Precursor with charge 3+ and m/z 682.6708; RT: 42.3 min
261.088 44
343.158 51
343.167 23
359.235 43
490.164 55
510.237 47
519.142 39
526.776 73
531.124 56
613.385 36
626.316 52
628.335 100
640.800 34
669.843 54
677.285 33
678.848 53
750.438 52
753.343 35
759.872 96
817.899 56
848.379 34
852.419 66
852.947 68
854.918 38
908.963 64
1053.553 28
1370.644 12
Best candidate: NDIANYTTTTSDHGPVIAR
Reliability: 0.90
Modified residues: none
Monoisotopic mass: 2044.9814 Da
Intensity explained: 37%
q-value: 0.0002
Protein match: Por secretion system C-terminal sorting domain-containing protein (SAMN05444388_10356, A0A1M5KFM8)
Residues: 1023-1041
Species: Flavobacterium johnsoniae
Observed mass: 2044.991 Da
Residues whose order the peaks leave open: N1-D2, A4-N5, Y6-T9, T10-V16, I17-R19
Marked peaks:
- y14 2+, 759.87
- y10 2+, 526.78
- y16 2+, 852.42
- y17 2+, 908.96
- y13-NH3 2+, 669.84
- b3, 343.16
- b5-H2O, 510.24
- y3, 359.24

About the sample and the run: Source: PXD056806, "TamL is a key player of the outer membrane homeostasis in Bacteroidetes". Biological source: Flavobacterium johnsoniae. Recorded for this sample: medium: CYE medium. Proteins were proteolysed with trypsin. Mass spectrometer used: timsTOF Pro.